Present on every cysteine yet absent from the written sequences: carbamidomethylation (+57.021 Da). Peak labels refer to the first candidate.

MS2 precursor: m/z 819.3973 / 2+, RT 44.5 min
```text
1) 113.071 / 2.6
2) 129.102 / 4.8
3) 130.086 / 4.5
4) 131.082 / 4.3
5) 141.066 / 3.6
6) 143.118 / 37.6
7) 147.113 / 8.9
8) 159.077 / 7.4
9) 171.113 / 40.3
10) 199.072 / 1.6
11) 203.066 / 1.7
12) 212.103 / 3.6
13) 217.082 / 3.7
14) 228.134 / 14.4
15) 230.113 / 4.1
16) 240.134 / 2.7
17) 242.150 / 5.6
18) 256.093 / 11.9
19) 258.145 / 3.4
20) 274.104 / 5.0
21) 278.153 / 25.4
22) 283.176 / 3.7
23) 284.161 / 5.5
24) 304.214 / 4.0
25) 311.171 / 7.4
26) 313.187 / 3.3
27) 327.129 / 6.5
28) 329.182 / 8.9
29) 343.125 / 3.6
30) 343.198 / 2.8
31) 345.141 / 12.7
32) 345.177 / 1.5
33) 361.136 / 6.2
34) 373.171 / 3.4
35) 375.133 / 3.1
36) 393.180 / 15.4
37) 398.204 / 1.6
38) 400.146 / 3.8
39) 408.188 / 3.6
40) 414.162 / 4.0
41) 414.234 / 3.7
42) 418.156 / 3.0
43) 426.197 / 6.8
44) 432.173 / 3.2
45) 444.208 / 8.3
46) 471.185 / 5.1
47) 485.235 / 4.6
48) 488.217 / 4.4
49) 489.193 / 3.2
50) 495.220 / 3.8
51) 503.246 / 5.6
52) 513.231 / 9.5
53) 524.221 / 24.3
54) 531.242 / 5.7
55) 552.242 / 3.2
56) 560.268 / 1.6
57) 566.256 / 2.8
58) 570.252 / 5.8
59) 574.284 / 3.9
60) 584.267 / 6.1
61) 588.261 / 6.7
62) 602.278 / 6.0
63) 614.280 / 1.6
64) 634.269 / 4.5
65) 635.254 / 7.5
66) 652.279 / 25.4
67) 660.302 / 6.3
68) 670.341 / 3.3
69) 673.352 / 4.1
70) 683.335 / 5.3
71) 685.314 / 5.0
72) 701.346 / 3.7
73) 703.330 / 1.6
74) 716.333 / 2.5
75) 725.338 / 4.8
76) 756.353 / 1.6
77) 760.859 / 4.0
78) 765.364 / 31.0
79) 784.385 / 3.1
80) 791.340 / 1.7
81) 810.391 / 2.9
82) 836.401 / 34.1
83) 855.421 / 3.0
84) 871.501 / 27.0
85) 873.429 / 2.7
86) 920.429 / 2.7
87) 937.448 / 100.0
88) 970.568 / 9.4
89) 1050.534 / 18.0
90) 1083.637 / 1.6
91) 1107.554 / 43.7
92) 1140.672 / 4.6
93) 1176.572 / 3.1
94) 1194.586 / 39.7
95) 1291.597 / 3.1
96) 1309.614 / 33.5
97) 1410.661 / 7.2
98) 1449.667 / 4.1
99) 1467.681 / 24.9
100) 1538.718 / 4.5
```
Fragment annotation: 147.11: y1 +K, 278.15: y2 +M, 393.18: y3 +D, 524.22: y4 +M, 652.28: y5 +Q, 765.36: y6 +L, 836.40: y7 +A, 937.45: y8 +T, 1050.53: y9 +I, 1107.55: y10 +G, 1194.59: y11 +S, 1309.61: y12 +D, 1410.66: y13 +T, 1467.68: y14 +G, 1538.72: y15 +A, 171.11: b2 +VA, 228.13: b3 +G, 329.18: b4 +T, 444.21: b5 +D, 531.24: b6 +S, 588.26: b7 +G, 701.35: b8 +I, 873.43: b10 +TA, 129.10: y1-H2O, 130.09: y1-NH3, 634.27: y5-H2O, 635.25: y5-NH3, 920.43: y8-NH3, 1176.57: y11-H2O, 1291.60: y12-H2O, 1449.67: y14-H2O, 725.34: y14-H2O++, 760.86: y15-H2O++, 311.17: b4-H2O, 426.20: b5-H2O, 513.23: b6-H2O, 570.25: b7-H2O, 683.34: b8-H2O, 784.39: b9-H2O, 855.42: b10-H2O, 143.12: a2, 503.25: a6, 560.27: a7, 673.35: a8, 810.39: prec-H2O++, 131.08: int. GT-CO, 141.07: int. GT-H2O, 159.08: int. GT, 199.07: int. TD-H2O, 203.07: int. DS, 212.10: int. AGT-H2O, 217.08: int. TD, 230.11: int. AGT, 240.13: int. SGI-H2O, 242.15: int. LQ, 256.09: int. GTD-H2O, 258.15: int. SGI, 274.10: int. GTD, 313.19: int. ALQ, 343.20: int. GITA, 345.14: int. AGTD, 361.14: int. GTDS, 373.17: int. DSGI, 375.13: int. QMD, 414.23: int. TALQ, 488.22: int. LQMD
Potential peptides:
1) VAGTDSGITALQMDMK (prob. 99%)
Modifications: none; Molecular formula: C67H116N18O25S2; Calculated mass: 1636.7800 Da; Precursor error: +0.0 ppm; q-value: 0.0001; Taxon: Synechocystis sp.; Precursor neutral mass: 1636.780 Da; Order not shown by the fragments: none

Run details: Sampled organism(s): Synechocystis sp. PCC 6803 substr. GT-I. Experimental condition: strain: PCC 6803 substrain GT-I; material: cells; medium: BG-11; setting: turbidostat photobioreactor, artificial day-night light regime, 7% CO2. Protein digestion was performed with trypsin. Spectra from Q Exactive HF, fragmentation method HCD.